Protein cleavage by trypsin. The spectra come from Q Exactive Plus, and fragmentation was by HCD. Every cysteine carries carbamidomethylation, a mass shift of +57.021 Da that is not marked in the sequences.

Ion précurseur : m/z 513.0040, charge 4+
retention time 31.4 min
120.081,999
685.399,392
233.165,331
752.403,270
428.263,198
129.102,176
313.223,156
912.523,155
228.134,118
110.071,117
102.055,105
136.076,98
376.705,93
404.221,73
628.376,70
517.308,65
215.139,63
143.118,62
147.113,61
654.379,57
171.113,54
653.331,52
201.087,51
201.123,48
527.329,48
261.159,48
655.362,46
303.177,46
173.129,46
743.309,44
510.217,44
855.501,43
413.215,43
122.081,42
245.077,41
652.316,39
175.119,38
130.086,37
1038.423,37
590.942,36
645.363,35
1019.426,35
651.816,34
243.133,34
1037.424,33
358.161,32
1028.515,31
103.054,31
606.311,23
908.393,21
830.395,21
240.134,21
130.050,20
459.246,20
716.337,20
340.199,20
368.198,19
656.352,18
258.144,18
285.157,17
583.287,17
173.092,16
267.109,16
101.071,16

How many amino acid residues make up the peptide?
It contains 17 residues.

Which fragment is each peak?
y1 (147.113); y3 (413.215); y7 (752.403); y7++ (376.705); y9 (1028.515); y10++ (583.287); y11++ (651.816); y12++ (716.337); y14++ (830.395); b2 (261.159); y1-H2O (129.102); y1-NH3 (130.086); y2-H2O (258.144); y7-NH3++ (368.198); a2 (233.165); internal LE-CO (215.139); internal LE (243.133); internal ED (245.077); internal EH (267.109); internal PGGK (340.199); internal LED (358.161); Imm-E (102.055); Imm-H (110.071); Imm-F (120.081); y11++ isotope (652.316)

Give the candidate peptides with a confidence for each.
FLEDIEHHFEPGGKHEK - 90%

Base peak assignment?
m/z 120.081 is Imm-F: the immonium ion of phenylalanine.

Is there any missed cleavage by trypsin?
1, after K14.

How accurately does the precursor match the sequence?
A theoretical m/z of 513.0011 puts the error at +5.7 ppm.